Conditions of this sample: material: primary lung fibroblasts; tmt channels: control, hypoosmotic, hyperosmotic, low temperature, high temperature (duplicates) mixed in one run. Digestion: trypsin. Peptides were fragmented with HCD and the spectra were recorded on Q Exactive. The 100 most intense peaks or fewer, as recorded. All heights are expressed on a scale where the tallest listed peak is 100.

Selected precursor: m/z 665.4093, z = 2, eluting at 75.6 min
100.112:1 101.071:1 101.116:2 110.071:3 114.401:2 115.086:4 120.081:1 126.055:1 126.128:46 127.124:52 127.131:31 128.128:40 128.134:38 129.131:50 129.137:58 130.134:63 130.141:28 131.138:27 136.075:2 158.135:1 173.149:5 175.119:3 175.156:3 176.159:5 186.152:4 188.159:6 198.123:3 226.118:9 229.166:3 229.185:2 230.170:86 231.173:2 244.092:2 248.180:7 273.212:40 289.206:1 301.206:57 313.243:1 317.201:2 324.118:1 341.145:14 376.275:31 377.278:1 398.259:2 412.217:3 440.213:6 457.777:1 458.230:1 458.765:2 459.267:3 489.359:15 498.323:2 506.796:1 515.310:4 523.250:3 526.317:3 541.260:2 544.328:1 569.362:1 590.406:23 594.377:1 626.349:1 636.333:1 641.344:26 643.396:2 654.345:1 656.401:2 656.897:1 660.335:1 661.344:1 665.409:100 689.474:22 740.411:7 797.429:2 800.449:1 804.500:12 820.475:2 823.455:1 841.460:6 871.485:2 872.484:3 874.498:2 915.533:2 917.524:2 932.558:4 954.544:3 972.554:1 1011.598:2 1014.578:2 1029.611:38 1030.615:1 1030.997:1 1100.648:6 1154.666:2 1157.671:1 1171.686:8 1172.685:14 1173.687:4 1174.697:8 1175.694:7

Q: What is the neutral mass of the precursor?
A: Mass (neutral) 1328.804 Da, computed as (m/z − 1.00728) × 2.

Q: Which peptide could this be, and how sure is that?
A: (+229.16)-APQDVTLK(+229.16) (prob. 99%)

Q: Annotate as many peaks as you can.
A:
ion	m/z
imm Q	101.071
reporter ion	126.128
reporter ion	127.124
reporter ion	127.131
reporter ion	128.128
reporter ion	128.134
reporter ion	129.131
reporter ion	129.137
reporter ion	130.134
reporter ion	130.141
reporter ion	131.138
internal PQ-CO	198.123
internal PQ	226.118
intact tag	230.170
intact tag isotope	231.173
internal QD	244.092
a(1)	273.212
b(1)	301.206
internal PQD	341.145
y(1)	376.275
y(1) isotope	377.278
b(2)	398.259
internal PQDV	440.213
y(6)-H2O(2+)	457.777
y(2)	489.359
a(3)	498.323
y(7)-NH3(2+)	506.796
y(7)(2+)	515.310
b(3)	526.317
internal PQDVT	541.260
y(3)	590.406
b(4)	641.344
internal PQDVTL	654.345
precursor-H2O(2+)	656.401
precursor-H2O(2+) isotope	656.897
precursor(2+)	665.409
y(4)	689.474
b(5)	740.411
y(5)	804.500
b(6)-H2O	823.455
b(6)	841.460
y(6)-NH3	915.533
y(6)	932.558
b(7)	954.544
y(7)-H2O	1011.598
y(7)	1029.611
y(7) isotope	1030.615
Probably co-isolated: (+229.16)-SPPPEFAK(+229.16), 2+, precursor 665.89. Ions: y(3) 594.377, y(5) 820.475, y(6) 917.524, y(7) 1014.578